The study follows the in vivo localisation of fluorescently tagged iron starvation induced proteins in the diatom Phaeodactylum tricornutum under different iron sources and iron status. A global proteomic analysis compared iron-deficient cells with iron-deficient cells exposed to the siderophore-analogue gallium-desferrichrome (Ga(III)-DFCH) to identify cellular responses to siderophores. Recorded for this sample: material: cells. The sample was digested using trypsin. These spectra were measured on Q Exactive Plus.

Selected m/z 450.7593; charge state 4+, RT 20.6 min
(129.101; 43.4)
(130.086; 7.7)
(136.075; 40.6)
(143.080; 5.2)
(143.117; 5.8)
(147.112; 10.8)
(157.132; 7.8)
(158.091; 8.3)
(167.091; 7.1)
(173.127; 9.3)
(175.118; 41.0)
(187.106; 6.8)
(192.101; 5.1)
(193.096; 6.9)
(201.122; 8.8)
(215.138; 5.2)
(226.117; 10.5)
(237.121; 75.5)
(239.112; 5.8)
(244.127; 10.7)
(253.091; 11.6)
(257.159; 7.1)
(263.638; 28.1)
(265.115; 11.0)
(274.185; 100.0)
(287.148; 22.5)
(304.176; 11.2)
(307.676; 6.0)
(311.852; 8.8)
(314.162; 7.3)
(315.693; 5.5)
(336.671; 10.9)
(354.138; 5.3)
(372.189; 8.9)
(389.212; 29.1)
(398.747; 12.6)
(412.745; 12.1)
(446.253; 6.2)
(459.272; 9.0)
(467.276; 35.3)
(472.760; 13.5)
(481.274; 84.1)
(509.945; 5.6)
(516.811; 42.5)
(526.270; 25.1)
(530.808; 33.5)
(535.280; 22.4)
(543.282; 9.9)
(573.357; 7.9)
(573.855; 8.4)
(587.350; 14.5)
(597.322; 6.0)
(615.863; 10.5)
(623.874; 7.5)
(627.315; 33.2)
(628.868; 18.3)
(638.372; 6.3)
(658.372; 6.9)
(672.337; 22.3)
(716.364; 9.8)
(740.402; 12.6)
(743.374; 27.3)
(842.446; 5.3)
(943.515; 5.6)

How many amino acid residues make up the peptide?
The peptide has 15 residues.

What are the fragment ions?
175.118 [y(1)], 274.185 [y(2)], 389.212 [y(3)], 526.270 [y(4)], 263.638 [y(4) 2+], 627.315 [y(5)], 314.162 [y(5) 2+], 740.402 [y(6)], 304.176 [b(2)], 307.676 [b(5) 2+], 412.745 [b(7) 2+], 481.274 [b(8) 2+], 530.808 [b(9) 2+], 587.350 [b(10) 2+], 158.091 [y(1)-NH3], 257.159 [y(2)-NH3], 372.189 [y(3)-NH3], 287.148 [b(2)-NH3], 597.322 [b(5)-NH3], 472.760 [b(8)-NH3 2+], 628.868 [b(11)-H2O 2+], 446.253 [p-H2O 4+], 215.138 [int LT], 239.112 [int TH], 253.091 [int HD], 354.138 [int THD], 658.372 [int PGRPIH]

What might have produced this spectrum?
FRPGRPIHVLTHDVR
P(correct): 99%
Probable second peptide in the scan: TYAATVAHSVSSR, 3+, precursor 450.57. Ions: 265.115 [b(2)], 535.280 [y(5)], 672.337 [y(6)], 743.374 [y(7)], 842.446 [y(8)]